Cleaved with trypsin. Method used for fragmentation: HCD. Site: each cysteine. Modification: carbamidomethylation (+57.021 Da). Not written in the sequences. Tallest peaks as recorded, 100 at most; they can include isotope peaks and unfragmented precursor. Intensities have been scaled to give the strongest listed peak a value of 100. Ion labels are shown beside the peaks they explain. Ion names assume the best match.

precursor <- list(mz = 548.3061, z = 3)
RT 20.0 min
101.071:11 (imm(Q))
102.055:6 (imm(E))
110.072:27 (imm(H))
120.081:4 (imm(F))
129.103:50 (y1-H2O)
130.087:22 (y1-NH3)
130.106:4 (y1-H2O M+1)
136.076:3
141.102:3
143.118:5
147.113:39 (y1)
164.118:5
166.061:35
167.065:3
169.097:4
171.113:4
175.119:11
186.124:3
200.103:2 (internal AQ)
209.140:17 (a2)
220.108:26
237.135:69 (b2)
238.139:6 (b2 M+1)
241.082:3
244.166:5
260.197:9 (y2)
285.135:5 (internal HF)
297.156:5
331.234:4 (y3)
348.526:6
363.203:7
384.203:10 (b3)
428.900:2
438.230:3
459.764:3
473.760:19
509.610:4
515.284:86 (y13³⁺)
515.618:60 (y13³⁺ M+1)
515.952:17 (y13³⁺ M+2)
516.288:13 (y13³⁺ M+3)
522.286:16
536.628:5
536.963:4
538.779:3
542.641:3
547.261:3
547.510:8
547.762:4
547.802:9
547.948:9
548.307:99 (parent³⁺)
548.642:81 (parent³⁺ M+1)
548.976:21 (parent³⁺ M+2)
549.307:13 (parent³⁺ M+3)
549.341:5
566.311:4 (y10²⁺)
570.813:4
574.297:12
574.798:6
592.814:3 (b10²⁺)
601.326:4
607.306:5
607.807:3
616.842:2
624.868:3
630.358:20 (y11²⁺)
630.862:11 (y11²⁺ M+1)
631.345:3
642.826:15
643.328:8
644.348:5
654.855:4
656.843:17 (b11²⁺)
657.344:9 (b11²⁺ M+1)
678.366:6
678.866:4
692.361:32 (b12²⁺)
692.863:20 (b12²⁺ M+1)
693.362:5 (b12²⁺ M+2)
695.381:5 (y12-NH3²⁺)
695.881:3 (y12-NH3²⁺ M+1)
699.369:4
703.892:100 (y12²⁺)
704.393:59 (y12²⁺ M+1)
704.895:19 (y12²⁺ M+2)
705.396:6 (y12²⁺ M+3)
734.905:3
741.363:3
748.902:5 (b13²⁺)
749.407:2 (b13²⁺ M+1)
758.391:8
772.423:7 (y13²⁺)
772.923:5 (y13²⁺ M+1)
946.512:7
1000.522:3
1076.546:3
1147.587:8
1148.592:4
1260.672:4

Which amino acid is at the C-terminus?
It is lysine (K).

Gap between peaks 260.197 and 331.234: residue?
Taking the difference yields 71.037, in agreement with alanine (A), residue mass 71.037.

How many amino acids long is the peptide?
A total of 14 residues.

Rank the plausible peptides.
VHFKNTRETAQAIK - 0.99